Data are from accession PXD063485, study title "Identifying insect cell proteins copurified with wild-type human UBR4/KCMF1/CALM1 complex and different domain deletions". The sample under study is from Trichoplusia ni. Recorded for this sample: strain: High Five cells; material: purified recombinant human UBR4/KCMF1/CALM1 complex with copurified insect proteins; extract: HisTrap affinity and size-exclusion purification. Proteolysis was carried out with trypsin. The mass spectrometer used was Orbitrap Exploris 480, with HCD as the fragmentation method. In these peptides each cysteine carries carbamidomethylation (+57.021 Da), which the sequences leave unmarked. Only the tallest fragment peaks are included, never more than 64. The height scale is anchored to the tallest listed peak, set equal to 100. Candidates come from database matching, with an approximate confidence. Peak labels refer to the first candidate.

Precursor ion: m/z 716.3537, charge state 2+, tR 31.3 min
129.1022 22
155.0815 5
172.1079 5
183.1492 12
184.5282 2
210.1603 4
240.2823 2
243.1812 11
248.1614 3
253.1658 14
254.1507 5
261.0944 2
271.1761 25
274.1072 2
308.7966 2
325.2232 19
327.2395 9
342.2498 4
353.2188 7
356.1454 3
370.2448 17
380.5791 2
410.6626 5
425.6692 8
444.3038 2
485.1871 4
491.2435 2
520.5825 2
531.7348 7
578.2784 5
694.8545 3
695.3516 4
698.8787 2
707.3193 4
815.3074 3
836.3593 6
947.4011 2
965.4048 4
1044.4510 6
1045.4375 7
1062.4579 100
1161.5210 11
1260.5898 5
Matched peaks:
  129.1022 y1-H2O
  172.1079 b1
  243.1812 a2
  248.1614 y2
  253.1658 b2-H2O
  254.1507 b2-NH3
  271.1761 b2
  342.2498 a3
  353.2188 b3-NH3
  356.1454 internal PEE
  370.2448 b3
  485.1871 internal PEEE
  491.2435 y4
  531.7348 y9²⁺
  578.2784 y5
  707.3193 y6
  836.3593 y7
  947.4011 y8-H2O
  965.4048 y8
  1044.4510 y9-H2O
  1045.4375 y9-NH3
  1062.4579 y9
  1161.5210 y10
  1260.5898 y11
Suggested sequence: (carb)-KVVPEEESNETK [90%]
Modifications: carbamylation on the N-terminus | Molecular formula: C59H98N16O25 | Mass error: +2.8 ppm | Intensity explained: 75% | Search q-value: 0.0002 | Protein's organism: Trichoplusia ni | Neutral mass: 1430.693 Da | Stretches of unproven order: N9-E10, T11-K12